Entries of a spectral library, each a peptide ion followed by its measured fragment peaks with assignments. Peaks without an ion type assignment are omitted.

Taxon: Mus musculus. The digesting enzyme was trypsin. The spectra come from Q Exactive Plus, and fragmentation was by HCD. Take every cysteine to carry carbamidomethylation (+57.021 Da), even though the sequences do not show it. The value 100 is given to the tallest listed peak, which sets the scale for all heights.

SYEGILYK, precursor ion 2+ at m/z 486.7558
84.045 13 immonium E-H2O
84.081 19 immonium K-NH3
86.097 91 immonium L/I
102.055 10 immonium E
129.102 21 y1-H2O
130.086 12 y1-NH3
136.076 33 immonium Y
143.118 5 internal GI-CO
147.113 20 y1
171.113 3 internal GI
187.071 4 internal EG
199.180 7 internal IL-CO
223.107 100 a2
227.175 4 internal IL
251.102 10 b2
284.197 5 internal GIL
300.155 11 internal EGI
310.176 21 y2
423.260 8 y3
593.364 13 y5
704.400 4 y6-H2O
722.406 19 y6
ID confidence: confident, 99%

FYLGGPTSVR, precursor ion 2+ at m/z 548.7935
86.097 67 immonium L/I
120.081 85 immonium F
136.075 84 immonium Y
158.092 3 y1-NH3
171.112 5 internal LG
175.119 23 y1
228.134 4 internal LGG
249.159 12 internal YL-CO
277.154 4 internal YL
280.164 4 y5++
283.143 100 a2
311.138 37 b2
361.218 7 y3
559.319 14 y5
616.340 21 y6
673.361 98 y7
786.445 99 y8
ID confidence: confident, 99%

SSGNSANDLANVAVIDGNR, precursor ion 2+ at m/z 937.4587
175.071 10 b2
175.118 18 y1
214.119 5 internal NV
229.117 24 internal DL
259.104 9 internal SGN
285.155 4 internal ANV
300.154 38 internal DLA
301.113 9 internal AND
346.137 10 b4
346.182 92 y3
461.209 42 y4
486.193 5 b6-H2O
574.293 73 y5
601.219 5 b7-NH3
673.363 48 y6
716.250 11 b8-NH3
733.279 10 b8
744.399 97 y7
843.460 44 y8
900.378 4 b10-NH3
928.447 12 precursor-H2O++
957.511 67 y9
1028.548 100 y10
1141.635 41 y11
1256.659 33 y12
1353.682 11 y13-NH3
1370.703 49 y13
1441.740 28 y14
1528.781 15 y15
ID confidence: fairly confident, 90%

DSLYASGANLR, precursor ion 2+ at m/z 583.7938
86.097 100 immonium L/I
87.056 3 immonium N
136.076 29 immonium Y
173.128 8 internal SL-CO
175.071 4 a2
175.119 18 y1
185.055 4 b2-H2O
201.123 5 internal SL
203.066 8 b2
207.113 4 internal YA-CO
235.107 4 internal YA
249.159 7 internal LY-CO
277.154 4 internal LY
298.139 28 b3-H2O
316.150 11 b3
530.304 18 y5
617.336 39 y6
670.359 4 y7-H2O
688.373 61 y7
851.435 42 y8
ID confidence: confident, 99%

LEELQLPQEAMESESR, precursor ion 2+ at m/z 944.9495
175.119 7 y1
214.155 2 internal LQ-CO
215.139 8 a2
225.123 6 b2-H2O
226.118 9 internal PQ
230.114 2 internal QE-CO
241.081 4 internal EE-H2O
242.149 12 internal LQ
243.133 17 b2
258.110 3 internal QE
259.093 6 internal EE
262.151 4 y2
339.203 2 internal QLP
353.181 5 internal ELQ-H2O
354.167 5 b3-H2O
355.163 4 internal PQE
355.233 4 internal LQL
371.193 7 internal ELQ
372.175 21 b3
468.242 4 internal LPQE
478.225 5 y4
485.258 9 b4
500.235 5 internal EELQ
582.250 4 y10++
595.306 2 b5-H2O
607.268 4 y5
613.319 8 b5
726.403 5 b6
809.344 7 y7
938.392 4 y8
1066.451 2 y9
1145.485 2 y10-H2O
1146.485 4 y10-NH3
1163.497 100 y10
1276.586 23 y11
1386.635 2 y12-H2O
1387.631 5 y12-NH3
1404.634 8 y12
ID confidence: confident, 99%